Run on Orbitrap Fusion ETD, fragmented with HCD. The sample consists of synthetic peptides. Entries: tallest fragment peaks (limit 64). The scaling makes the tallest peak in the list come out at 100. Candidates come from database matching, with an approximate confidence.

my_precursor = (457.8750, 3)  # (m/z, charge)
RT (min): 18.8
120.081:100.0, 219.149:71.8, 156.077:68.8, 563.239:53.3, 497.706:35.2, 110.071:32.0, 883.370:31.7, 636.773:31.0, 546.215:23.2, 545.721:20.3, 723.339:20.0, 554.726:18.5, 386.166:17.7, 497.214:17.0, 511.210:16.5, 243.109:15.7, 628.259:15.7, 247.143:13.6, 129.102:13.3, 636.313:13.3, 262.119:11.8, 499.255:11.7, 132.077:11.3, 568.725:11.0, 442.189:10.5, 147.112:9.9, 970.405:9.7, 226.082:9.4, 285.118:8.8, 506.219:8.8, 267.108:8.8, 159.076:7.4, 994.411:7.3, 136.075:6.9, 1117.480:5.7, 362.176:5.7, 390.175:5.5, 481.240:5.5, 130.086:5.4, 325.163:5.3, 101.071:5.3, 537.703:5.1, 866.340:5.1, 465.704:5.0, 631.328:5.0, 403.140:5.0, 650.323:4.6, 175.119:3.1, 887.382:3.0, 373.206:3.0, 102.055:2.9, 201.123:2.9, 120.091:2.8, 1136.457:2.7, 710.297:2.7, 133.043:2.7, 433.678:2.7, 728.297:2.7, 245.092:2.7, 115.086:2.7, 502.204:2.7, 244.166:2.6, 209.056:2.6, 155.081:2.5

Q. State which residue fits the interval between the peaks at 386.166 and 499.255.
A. gap=113.089; residue=leucine or isoleucine (L/I); residue mass=113.084

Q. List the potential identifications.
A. VFNQC(+57.02)SHLTEH
Estimated confidence: 0.99

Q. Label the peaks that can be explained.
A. {"Q immonium": 101.071, "E immonium": 102.055, "H immonium": 110.071, "F immonium": 120.081, "C(cam) immonium": 133.043, "y(1)": 156.077, "a(2)": 219.149, "NQ internal": 243.109, "b(2)": 247.143, "FN internal": 262.119, "y(2)-H2O": 267.108, "y(2)": 285.118, "y(6)++": 362.176, "y(3)": 386.166, "FNQ internal": 390.175, "NQC(+57.02) internal": 403.140, "y(7)++": 442.189, "y(4)-H2O": 481.240, "y(8)-H2O++": 497.214, "y(8)-NH3++": 497.706, "y(4)": 499.255, "y(8)++": 506.219, "y(9)-NH3++": 554.726, "y(9)++": 563.239, "y(10)-NH3++": 628.259, "y(5)": 636.313, "y(10)++": 636.773, "y(6)": 723.339, "y(7)": 883.370, "y(8)-NH3": 994.411}

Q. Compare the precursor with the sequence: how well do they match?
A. Theory gives m/z 457.8752; the error is then -0.4 ppm.

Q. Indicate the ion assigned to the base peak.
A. The signal at m/z 120.081 is annotated F immonium: the immonium ion of phenylalanine.

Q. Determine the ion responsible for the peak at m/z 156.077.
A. For m/z 156.077, the assignment is y(1): the last residue (H), charge 1+.